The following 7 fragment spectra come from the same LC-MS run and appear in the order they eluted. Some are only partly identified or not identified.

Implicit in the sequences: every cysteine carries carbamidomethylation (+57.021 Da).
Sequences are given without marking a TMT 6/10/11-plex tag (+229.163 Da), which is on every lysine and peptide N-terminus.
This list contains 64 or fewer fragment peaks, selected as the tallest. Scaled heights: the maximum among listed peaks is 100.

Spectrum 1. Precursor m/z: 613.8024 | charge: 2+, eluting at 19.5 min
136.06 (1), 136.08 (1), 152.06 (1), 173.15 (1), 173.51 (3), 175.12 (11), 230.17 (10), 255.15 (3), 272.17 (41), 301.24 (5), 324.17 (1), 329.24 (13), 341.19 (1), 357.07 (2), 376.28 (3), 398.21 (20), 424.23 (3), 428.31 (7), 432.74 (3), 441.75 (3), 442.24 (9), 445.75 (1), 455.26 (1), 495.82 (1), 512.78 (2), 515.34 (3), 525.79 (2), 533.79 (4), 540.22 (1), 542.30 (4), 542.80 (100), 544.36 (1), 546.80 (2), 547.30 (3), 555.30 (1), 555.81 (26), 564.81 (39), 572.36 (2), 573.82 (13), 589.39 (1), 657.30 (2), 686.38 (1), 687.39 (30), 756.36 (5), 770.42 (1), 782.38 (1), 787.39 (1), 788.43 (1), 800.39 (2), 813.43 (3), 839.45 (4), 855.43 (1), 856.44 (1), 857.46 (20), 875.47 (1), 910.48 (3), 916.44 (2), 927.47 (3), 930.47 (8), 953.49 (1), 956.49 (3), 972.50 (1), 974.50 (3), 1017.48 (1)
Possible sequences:
  VVSGDTS[Phospho]PR [99%]
Annotation:
ion	m/z
y1	175.12
y2	272.17
y4	540.22
b1	329.24
b2	428.31
b3	515.34
b4	572.36
b5	687.39
b6	788.43
y2-NH3	255.15
y3-H3PO4	341.19
y4-H3PO4	442.24
y8-H3PO4	800.39
b6-H2O	770.42
b7-H3PO4	857.46
a1	301.24
a4	544.36
parent-H3PO4++	564.81
tag ion	230.17

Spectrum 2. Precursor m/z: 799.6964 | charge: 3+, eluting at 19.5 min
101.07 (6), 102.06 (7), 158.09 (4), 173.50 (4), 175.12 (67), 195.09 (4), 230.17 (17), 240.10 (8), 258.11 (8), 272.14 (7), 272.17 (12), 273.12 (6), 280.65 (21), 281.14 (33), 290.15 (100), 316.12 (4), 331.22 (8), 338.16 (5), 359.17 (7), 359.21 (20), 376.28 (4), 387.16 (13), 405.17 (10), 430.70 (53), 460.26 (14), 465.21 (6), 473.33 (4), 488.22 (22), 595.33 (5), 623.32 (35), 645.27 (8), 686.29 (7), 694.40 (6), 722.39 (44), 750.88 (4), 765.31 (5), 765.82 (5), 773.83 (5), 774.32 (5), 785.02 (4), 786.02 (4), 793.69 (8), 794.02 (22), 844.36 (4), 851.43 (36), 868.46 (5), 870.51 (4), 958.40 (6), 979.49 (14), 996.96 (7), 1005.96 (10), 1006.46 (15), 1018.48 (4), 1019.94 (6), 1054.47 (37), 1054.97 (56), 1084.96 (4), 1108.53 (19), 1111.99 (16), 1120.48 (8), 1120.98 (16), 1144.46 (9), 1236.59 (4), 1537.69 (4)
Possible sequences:
  ETYVEQEQGENANDRN[Deamidated]DR [98%]
Annotation:
ion	m/z
y1	175.12
y2	290.15
y3	405.17
y4++	281.14
y8++	488.22
y11++	645.27
y13++	773.83
y17++	1019.94
b1	359.21
b2	460.26
b3	623.32
b4	722.39
b5	851.43
b6	979.49
b7	1108.53
b8	1236.59
b15++	996.96
b16++	1054.47
b17++	1111.99
y1-NH3	158.09
y2-H2O	272.14
y2-NH3	273.12
y3-H2O	387.16
y7-NH3	844.36
y8-NH3	958.40
y10-NH3	1144.46
y13-NH3++	765.31
a1	331.22
a3	595.33
a4	694.40
parent-H2O+++	793.69
parent-NH3+++	794.02
EQ-H2O internal	240.10
EQ internal	258.11
immonium Q	101.07
immonium E	102.06
tag ion	230.17
y13-NH3++ isotope	765.82
y13++ isotope	774.32
b16++ isotope	1054.97

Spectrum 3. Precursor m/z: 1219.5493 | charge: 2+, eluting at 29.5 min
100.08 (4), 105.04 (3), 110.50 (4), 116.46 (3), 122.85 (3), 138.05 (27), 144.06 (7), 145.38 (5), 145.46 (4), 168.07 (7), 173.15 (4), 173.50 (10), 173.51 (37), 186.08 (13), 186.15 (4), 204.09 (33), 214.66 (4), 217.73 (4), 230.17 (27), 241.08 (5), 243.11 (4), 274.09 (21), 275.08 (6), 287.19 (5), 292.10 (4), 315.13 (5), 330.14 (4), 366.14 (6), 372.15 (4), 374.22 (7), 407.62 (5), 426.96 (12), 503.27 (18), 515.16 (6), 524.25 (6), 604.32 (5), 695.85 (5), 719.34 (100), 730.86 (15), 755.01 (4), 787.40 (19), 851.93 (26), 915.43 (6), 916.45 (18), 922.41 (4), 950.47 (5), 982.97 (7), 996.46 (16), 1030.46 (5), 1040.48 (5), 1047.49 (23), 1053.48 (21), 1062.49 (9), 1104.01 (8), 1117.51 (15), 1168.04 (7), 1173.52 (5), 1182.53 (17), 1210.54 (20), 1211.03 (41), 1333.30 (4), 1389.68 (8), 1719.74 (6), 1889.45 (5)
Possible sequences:
  GSETDGRDQTIALEECNQEG [99%]
Annotation:
ion	m/z
y15	1719.74
b1	287.19
b2	374.22
b3	503.27
b4	604.32
b5	719.34
b8	1047.49
b11	1389.68
b12++	730.86
b13++	787.40
b14++	851.93
b15++	916.45
b16++	996.46
b17++	1053.48
b18++	1117.51
y3-H2O	315.13
b7-NH3	915.43
b8-NH3	1030.46
b19-NH3++	1173.52
parent-H2O++	1210.54
parent-NH3++	1211.03
NQ internal	243.11
CN internal	275.08
NQE internal	372.15
tag ion	230.17

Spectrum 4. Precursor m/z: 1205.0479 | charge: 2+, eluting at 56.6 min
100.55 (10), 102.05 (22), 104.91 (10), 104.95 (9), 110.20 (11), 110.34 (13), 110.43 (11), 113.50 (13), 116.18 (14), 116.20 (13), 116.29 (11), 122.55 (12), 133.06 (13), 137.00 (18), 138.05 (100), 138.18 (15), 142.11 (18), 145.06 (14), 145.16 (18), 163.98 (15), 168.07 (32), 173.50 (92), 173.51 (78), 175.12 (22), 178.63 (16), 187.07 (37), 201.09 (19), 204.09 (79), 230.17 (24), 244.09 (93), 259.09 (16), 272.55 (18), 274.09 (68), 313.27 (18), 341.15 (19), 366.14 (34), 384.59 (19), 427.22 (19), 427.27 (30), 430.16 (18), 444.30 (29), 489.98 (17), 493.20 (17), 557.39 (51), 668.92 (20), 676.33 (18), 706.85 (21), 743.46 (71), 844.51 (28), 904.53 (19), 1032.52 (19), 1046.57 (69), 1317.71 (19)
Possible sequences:
  LTLWTSDTQGDEAEAGEGGEN [85%]
Annotation:
ion	m/z
y1	133.06
b2	444.30
b3	557.39
b4	743.46
b5	844.51
b7	1046.57
y2-H2O	244.09
QGDE internal	430.16
immonium E	102.05
tag ion	230.17

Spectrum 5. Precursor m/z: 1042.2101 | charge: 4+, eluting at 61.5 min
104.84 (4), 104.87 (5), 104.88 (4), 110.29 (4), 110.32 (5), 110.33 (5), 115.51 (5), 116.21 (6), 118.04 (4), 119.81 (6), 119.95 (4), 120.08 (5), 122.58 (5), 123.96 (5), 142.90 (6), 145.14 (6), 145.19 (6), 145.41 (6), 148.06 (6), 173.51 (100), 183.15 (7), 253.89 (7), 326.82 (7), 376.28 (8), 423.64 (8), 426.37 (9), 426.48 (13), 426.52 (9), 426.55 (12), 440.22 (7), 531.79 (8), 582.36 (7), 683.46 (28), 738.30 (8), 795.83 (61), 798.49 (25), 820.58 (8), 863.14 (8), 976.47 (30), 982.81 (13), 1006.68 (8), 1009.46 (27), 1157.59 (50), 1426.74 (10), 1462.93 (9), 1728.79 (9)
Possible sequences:
  LGLGIDEDDPTADDTSAAVTEEMPPLEGDDDTSRMEE [60%]
Annotation:
ion	m/z
y1	148.06
y14++	795.83
b5	683.46
b6	798.49
b9	1157.59
b12	1426.74
y13-H2O++	738.30

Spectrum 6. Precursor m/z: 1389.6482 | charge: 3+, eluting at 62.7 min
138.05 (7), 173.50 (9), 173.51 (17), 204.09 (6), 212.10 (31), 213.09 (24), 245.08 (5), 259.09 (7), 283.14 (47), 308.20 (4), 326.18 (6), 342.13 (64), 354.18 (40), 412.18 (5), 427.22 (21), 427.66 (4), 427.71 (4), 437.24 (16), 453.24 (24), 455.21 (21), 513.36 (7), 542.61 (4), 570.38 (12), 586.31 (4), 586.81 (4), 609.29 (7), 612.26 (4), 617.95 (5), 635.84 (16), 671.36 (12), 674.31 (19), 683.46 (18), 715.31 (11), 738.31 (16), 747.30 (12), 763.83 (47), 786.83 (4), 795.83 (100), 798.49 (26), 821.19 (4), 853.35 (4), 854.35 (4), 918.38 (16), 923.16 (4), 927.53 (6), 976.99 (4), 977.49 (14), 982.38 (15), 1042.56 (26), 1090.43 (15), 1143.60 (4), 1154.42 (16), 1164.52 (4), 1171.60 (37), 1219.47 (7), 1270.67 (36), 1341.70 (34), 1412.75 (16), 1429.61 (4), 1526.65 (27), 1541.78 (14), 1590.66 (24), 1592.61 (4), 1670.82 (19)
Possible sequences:
  LGLGIDEDEVAAEEPNAAVPDEIPPLEGDEDASRM[Oxidation]EE [99%]
Annotation:
ion	m/z
y6	738.31
y8	982.38
y10	1154.42
y13++	747.30
y14	1590.66
y14++	795.83
b3	513.36
b4	570.38
b5	683.46
b6	798.49
b7	927.53
b8	1042.56
b9	1171.60
b10	1270.67
b11	1341.70
b12	1412.75
b13	1541.78
b14	1670.82
y2-H2O	259.09
y6-CH4SO	674.31
y8-CH4SO	918.38
y10-CH4SO	1090.43
y11-CH4SO	1219.47
y13-CH4SO	1429.61
y13-CH4SO++	715.31
y14-CH4SO	1526.65
y14-CH4SO++	763.83
y14-H2O++	786.83
a9	1143.60
PN internal	212.10
PD internal	213.09
DE internal	245.08
PNA internal	283.14
IPP internal	308.20
PDE internal	342.13
PNAA internal	354.18
EPNA internal	412.18
EIPP internal	437.24
PNAAV internal	453.24
PDEI internal	455.21
PPLEGD internal	609.29

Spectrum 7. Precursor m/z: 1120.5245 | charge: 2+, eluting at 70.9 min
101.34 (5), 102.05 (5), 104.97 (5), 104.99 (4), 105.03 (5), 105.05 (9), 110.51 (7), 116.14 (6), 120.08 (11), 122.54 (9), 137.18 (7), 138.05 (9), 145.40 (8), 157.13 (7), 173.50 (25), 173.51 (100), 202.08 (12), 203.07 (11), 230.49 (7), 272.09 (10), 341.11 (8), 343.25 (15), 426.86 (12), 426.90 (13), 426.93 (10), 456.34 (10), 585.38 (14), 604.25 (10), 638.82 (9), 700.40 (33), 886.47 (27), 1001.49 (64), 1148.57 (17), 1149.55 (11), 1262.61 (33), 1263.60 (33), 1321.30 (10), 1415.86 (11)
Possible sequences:
  LLEDGEDFNLGDALDSSNS [90%]
Annotation:
ion	m/z
b1	343.25
b2	456.34
b3	585.38
b4	700.40
b6	886.47
b7	1001.49
b8	1148.57
b9	1262.61
y2-H2O	202.08
y2-NH3	203.07
y6-H2O	604.25
immonium E	102.05
immonium F	120.08
b9 isotope	1263.60

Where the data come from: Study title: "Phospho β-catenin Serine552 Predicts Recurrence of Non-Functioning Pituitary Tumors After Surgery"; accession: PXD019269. In terms of species, the sample is from Homo sapiens. Sample conditions: material: pituitary tumour tissue; clinical group: non-functioning pituitary tumour; extract: TiO2 phosphopeptide enrichment; tmt channels: non-invasive/non-recurrent (126), invasive (127, 129), recurrent (130); fraction: bRPLC fraction 10. Enzymatic digestion was performed using trypsin. Fragmentation: HCD; instrument: LTQ Orbitrap.